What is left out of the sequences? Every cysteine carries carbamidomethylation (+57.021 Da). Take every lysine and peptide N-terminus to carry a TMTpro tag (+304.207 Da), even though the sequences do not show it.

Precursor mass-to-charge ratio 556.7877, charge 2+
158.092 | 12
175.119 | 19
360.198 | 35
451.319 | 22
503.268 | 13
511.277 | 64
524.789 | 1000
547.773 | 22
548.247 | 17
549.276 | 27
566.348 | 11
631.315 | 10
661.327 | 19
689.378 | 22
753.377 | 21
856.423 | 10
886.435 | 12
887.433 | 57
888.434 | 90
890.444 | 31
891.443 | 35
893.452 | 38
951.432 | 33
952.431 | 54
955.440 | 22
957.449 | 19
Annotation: 175.119 y1, 360.198 y3, 661.327 y6, 753.377 b4, 158.092 y1-NH3, 689.378 b4-CH4SO, 524.789 prec-CH4SO++, 547.773 prec-H2O++
Sequence: M(ox)ATEQGR, probability 90%
Elemental formula: C38[13C]7H78N12[15N]2O16S
Precursor error: -0.7 ppm
Explained intensity: 67%
Bonds covered: 3 of 6
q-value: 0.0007
Source protein: Leukotriene A-4 hydrolase (Lta4h, P24527)
Residues: 558-564
Protein's organism: Mus musculus
Residues whose order the peaks leave open: A2-E4, Q5-G6

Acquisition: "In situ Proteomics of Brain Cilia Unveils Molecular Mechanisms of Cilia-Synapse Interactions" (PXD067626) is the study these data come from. Sample source (organism): Mus musculus. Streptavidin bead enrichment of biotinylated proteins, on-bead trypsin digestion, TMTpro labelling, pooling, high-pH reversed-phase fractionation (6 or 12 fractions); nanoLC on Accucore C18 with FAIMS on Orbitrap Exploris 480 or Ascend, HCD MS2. Sample details: extract: streptavidin-enriched biotinylated proteins; fraction: fraction 1. The proteins were cleaved with trypsin. Fragmentation mode: HCD.